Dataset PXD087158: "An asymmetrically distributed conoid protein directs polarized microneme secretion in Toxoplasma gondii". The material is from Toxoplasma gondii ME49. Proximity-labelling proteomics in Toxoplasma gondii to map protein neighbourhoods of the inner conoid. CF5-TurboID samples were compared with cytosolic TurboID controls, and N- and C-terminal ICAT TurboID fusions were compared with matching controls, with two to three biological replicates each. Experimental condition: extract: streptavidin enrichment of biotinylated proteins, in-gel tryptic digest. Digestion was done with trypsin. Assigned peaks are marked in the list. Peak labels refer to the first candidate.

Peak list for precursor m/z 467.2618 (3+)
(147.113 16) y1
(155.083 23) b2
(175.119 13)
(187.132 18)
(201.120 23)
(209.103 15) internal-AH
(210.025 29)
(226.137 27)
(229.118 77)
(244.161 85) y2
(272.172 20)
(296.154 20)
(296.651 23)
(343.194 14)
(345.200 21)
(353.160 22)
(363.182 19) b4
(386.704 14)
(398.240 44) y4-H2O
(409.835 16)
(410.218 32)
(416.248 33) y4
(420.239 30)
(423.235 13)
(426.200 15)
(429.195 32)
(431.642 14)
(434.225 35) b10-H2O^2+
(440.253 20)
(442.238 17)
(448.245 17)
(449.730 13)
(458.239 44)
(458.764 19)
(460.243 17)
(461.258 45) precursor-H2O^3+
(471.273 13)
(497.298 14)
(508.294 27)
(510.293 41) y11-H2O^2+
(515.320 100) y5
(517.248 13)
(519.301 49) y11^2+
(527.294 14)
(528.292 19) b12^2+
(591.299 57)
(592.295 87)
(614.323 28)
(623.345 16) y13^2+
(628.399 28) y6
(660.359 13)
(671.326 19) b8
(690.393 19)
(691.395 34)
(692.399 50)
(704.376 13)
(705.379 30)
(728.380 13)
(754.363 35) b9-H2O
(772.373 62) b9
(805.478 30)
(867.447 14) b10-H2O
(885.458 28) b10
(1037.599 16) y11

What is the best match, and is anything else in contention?
GPAHPPGGTLVATPK
Assignment confidence: 0.99

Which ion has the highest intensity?
The peak at m/z 515.320 comes from y5, that is, the last 5 residues (VATPK), charge 1+.

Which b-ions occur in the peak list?
b2, b4, b8, b9, b10 and b12.

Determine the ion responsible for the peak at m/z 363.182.
The ion b4 accounts for m/z 363.182: the first 4 residues (GPAH), charge 1+.

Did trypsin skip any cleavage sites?
It has none.